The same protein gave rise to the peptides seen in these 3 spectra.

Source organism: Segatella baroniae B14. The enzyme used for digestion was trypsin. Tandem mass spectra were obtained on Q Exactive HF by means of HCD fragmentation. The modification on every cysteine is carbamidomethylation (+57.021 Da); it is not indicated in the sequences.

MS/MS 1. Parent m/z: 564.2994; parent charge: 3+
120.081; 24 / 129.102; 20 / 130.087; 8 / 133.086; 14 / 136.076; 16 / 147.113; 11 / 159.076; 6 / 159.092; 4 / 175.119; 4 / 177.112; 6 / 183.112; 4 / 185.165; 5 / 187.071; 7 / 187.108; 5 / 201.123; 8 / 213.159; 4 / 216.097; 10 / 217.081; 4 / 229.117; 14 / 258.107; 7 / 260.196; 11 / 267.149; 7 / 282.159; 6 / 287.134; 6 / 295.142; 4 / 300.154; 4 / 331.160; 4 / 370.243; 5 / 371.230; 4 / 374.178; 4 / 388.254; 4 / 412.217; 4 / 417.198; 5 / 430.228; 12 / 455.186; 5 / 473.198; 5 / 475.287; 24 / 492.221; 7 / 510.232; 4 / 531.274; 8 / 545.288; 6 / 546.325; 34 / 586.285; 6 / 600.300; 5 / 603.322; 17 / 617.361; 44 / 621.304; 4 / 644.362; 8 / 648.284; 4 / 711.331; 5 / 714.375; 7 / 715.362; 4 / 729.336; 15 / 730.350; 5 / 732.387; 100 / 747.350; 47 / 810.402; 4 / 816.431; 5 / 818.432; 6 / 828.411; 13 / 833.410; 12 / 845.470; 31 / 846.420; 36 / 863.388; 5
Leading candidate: SDKVTSEVLDAASQLK (99%)
Annotated peaks:
732.387  y7+
747.350  b7+
617.361  y6+
846.420  b8+
546.325  y5+
845.470  y8+
475.287  y4+
129.102  y1-H2O+
729.336  b7-H2O+
229.117  int EV
828.411  b8-H2O+
430.228  b4+
147.113  y1+
260.196  y2+
216.097  int SQ
201.123  int VT
531.274  b5+
130.087  y1-NH3+
187.071  int DA
258.107  int DAA
714.375  y7-H2O+
159.076  int AS
287.134  int ASQ
185.165  int VL-CO
417.198  int VTSE
370.243  y3-H2O+
600.300  b6-H2O+
371.230  y3-NH3+
388.254  y3+
412.217  b4-H2O+
183.112  int VT-H2O
217.081  int SE
331.160  b3+
300.154  int LDA
715.362  y7-NH3+
374.178  b7++
213.159  int VL

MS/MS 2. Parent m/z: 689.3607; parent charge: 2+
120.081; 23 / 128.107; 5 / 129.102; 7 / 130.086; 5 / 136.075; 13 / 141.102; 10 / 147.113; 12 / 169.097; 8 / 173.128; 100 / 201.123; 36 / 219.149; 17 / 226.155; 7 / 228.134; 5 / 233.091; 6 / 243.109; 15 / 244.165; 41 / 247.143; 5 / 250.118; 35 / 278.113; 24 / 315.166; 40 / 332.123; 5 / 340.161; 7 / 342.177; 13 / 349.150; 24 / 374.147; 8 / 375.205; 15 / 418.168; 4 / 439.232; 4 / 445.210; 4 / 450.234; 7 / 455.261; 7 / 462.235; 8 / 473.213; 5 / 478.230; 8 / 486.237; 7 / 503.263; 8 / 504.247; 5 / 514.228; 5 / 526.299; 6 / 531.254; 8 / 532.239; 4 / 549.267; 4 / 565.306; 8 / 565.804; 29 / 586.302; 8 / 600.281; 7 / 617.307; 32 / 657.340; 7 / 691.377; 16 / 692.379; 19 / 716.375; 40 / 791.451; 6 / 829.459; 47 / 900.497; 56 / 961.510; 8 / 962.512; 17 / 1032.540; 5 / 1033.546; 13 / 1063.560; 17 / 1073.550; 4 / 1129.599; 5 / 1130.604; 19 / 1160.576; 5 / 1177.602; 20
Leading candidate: SINYALVNQMPK (99%)
Annotated peaks:
173.128  a2+
900.497  y8+
829.459  y7+
244.165  y2+
315.166  b3+
716.375  y6+
201.123  b2+
250.118  int NY-CO
617.307  y5+
278.113  int NY
349.150  int NYA
1177.602  y10+
1063.560  y9+
375.205  y3+
243.109  int NQ
136.075  Imm-Y
342.177  int VNQ
147.113  y1+
478.230  b4+
531.254  b5-H2O+
462.235  int INYA
374.147  int NQM
503.263  y4+
129.102  y1-H2O+
600.281  y5-NH3+
226.155  y2-H2O+
455.261  int LVNQ
486.237  y4-NH3+
450.234  a4+
228.134  int IN
1160.576  y10-NH3+
130.086  y1-NH3+
549.267  b5+
532.239  b5-NH3+
Apparently also in the isolation window: VFPAGNVGGPSFVK, 2+, precursor 688.37. Ions: b2+ 247.143, b6+ 586.302, y7+ 691.377, y10+ 961.510, y11+ 1032.540, y12+ 1129.599

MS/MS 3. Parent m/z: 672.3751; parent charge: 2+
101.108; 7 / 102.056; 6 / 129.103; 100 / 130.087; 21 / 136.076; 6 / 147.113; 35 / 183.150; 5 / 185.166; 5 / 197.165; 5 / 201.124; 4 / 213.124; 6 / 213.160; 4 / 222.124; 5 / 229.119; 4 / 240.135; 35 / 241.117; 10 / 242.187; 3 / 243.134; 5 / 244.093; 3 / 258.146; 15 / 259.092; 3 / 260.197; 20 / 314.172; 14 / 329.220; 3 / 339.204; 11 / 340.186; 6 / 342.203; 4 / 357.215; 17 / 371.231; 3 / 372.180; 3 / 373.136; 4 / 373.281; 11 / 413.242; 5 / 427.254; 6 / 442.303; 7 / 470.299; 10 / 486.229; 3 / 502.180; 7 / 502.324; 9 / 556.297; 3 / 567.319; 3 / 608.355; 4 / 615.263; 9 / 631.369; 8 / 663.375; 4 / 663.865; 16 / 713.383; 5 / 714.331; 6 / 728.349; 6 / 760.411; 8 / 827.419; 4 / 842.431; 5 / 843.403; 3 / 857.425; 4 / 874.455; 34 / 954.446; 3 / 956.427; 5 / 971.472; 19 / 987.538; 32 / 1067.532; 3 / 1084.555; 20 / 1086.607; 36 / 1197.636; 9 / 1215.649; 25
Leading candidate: KEVINEEELLK (99%)
Annotated peaks:
129.103  y1-H2O+
1086.607  y9+
147.113  y1+
240.135  b2-H2O+
874.455  y7+
987.538  y8+
1215.649  y10+
130.087  y1-NH3+
260.197  y2+
1084.555  b9+
971.472  b8+
357.215  b3+
663.865  precursor-NH3++
258.146  b2+
339.204  b3-H2O+
373.281  y3+
470.299  b4+
241.117  b2-NH3+
1197.636  b10+
502.324  y4+
631.369  y5+
760.411  y6+
101.108  a1+
502.180  int NEEE
442.303  a4+
340.186  b3-NH3+
102.056  Imm-E
842.431  b7+
185.166  int VI-CO
713.383  b6+
243.134  int EL
213.160  int VI
201.124  int EV-CO
857.425  y7-NH3+
342.203  int EVI
373.136  int NEE
229.119  int EV
663.375  precursor-H2O++
329.220  a3+
1067.532  b9-NH3+
567.319  b5-NH3+
372.180  int EEL
244.093  int NE
954.446  b8-NH3+
242.187  y2-H2O+
259.092  int EE

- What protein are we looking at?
  D-isomer specific 2-hydroxyacid dehydrogenase, catalytic domain protein (PBR_1994, D8DWG1).

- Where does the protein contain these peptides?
  SDKVTSEVLDAASQLK (56-71), SINYALVNQMPK (204-215), KEVINEEELLK (225-235).

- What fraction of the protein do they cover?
  covered=39; length=305 residues; coverage=13%